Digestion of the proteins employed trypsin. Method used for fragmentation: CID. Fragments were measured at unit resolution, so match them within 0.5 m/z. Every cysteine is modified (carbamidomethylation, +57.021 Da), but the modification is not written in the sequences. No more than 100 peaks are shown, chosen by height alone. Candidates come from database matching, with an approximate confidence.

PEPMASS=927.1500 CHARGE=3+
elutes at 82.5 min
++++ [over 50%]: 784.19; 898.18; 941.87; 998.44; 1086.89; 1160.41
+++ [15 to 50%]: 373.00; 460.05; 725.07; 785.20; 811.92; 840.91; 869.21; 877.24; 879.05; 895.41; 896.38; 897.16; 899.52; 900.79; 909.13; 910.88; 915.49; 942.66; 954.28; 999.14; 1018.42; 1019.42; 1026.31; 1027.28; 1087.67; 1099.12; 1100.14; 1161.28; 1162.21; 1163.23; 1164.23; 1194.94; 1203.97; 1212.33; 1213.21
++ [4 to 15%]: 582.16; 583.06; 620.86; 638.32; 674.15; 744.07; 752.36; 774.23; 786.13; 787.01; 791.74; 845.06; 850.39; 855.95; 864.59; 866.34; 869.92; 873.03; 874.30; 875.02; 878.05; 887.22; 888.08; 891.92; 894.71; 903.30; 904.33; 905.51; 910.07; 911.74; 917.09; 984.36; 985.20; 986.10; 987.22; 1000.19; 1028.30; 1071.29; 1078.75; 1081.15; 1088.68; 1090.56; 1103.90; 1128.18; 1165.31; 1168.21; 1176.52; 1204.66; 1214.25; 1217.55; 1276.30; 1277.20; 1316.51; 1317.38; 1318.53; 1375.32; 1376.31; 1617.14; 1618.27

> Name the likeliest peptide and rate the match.
1) SSGDLFHELLLYQLHEIPNISPEK [0.99]

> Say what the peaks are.
373.00 y3, 460.05 y4 or b5, 582.16 y10 2+, 744.07 b7, 752.36 b13 2+, 784.19 y7, 785.20 y7 iso1, 811.92 y20 3+, 840.91 y14 2+, 877.24 b15 2+, 897.16 y8 or y15 2+, 898.18 y23 3+, 941.87 b16 2+, 954.28 y16 2+, 998.44 b17 2+, 1018.42 y17 2+, 1026.31 y9, 1027.28 y9 iso1, 1086.89 y18 2+, 1103.90 b19 2+, 1160.41 y19 2+ or b20 2+, 1163.23 y10, 1164.23 y10 iso1, 1194.94 b21-H2O 2+, 1203.97 b21 2+, 1212.33 b11